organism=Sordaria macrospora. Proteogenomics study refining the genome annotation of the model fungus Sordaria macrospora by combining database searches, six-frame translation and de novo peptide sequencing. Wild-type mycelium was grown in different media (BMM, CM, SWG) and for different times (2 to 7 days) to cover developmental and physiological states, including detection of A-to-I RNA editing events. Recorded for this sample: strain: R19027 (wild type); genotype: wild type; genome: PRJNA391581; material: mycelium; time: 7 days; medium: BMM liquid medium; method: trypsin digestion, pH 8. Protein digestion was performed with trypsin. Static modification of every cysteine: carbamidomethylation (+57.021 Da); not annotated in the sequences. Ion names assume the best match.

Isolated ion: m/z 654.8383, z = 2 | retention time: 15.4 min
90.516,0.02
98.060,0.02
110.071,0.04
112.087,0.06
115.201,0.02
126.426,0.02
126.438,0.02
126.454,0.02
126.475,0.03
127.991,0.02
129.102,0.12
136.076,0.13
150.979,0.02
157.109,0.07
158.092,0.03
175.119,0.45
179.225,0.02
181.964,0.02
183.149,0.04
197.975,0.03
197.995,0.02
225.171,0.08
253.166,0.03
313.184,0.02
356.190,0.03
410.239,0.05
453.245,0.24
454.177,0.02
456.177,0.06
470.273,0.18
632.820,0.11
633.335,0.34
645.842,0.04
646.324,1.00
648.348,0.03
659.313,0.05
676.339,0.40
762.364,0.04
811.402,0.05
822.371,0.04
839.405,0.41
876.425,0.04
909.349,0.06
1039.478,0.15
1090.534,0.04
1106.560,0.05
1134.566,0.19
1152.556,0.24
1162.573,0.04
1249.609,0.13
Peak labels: y1 +R (175.119); y4 +PPT (470.273); y5 +Y (633.335); y6 +E (762.364); y7 +N (876.425); y8 +Y (1039.478); y9 +I (1152.556); b5 (676.339); b6 +Y (839.405); b9 +PPT (1134.566); y1-H2O (157.109); y1-NH3 (158.092); y3-NH3 (356.190); y4-NH3 (453.245); b2-NH3 (253.166); b5-NH3 (659.313); b6-NH3 (822.371); a5 (648.348); a9 (1106.560); precursor-H2O²⁺ (645.842); precursor-NH3²⁺ (646.324); imm. R-NH3 (112.087); imm. Y (136.076)
Call: RIYNEYPPTR (confidence 0.99)
Molecular formula: C59H89N17O17
Precursor mass error: -0.1 ppm
Explained intensity: 79%
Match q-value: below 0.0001
Source protein: Proteasome subunit alpha type (SMACR_06755, A0A8S8ZT95)
Position in protein: 99-108
Species: Sordaria macrospora
Measured neutral mass: 1307.662 Da